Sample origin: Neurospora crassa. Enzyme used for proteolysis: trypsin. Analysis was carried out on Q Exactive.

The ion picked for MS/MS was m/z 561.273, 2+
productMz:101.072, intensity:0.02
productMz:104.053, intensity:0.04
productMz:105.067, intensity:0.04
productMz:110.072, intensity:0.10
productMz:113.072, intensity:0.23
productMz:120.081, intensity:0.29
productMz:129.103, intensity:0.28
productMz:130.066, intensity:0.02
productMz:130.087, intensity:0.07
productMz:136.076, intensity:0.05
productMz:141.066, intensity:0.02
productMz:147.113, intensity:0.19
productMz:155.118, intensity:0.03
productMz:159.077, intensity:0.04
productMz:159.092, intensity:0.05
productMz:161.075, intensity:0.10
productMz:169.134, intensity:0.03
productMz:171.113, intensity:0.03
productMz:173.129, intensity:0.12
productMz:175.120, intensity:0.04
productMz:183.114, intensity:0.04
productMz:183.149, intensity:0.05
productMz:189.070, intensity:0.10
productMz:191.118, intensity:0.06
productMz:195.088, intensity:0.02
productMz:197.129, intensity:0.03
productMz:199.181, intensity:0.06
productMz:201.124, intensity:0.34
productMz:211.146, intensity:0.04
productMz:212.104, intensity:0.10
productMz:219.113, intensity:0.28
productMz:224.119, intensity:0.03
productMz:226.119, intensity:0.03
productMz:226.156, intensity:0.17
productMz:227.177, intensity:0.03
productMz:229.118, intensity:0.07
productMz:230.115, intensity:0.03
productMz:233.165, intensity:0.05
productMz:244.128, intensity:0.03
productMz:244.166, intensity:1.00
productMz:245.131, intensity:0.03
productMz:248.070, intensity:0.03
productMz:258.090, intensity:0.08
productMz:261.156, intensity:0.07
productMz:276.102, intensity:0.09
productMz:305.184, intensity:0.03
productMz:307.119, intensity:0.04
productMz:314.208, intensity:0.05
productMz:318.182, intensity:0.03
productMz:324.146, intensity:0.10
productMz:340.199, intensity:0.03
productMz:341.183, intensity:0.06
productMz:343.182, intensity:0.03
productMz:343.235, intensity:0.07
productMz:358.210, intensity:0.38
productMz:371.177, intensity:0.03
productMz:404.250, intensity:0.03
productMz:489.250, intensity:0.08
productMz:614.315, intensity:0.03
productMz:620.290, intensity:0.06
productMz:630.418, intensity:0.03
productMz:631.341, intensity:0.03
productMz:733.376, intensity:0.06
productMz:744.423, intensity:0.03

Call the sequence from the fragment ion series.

The precursor, m/z 561.273 with charge state 2+, has neutral mass 1120.531 Da.

y ladder as read from the C-terminus, with water plus a proton (19.018) as the base:
y1 147.113: +128.095 = K
y2 261.156: +114.043 = N
y3 358.210: +97.054 = P
y4 489.250: +131.040 = M
y5 620.290: +131.040 = M
y6 733.376: +113.086 = L/I
Remainder from the last y ion to MH+: 388.16 = an unresolved gap

Beginning at a proton (1.007), read the b ions from the N-terminus:
b2 189.070: +188.063 = perhaps G + M, or S + T (order unknown)
b3 276.102: +87.032 = S

From b 276.102, y 733.376 and the neutral mass: 113.07 = L/I

The steps fix [gap 188.063]SLLMMPNK, where a mass stands for residues that they leave open. L stands for leucine or isoleucine, which have the same mass.

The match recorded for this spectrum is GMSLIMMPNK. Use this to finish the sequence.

188.063 = GM (calculated 188.062)
The whole peptide comes to 1120.544 Da, against 1120.531 measured.

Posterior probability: 0.90
Explained peaks: M immonium (104.053) | y1-H2O (129.103) | y1-NH3 (130.087) | y1 (147.113) | a2 (161.075) | b2 (189.070) | y2-NH3 (244.128) | b3-H2O (258.090) | y2 (261.156) | b3 (276.102) | int. SLI (314.208) | y3-H2O (340.199) | y3-NH3 (341.183) | y3 (358.210) | b4-H2O (371.177) | y4 (489.250) | y5 (620.290) | y6 (733.376)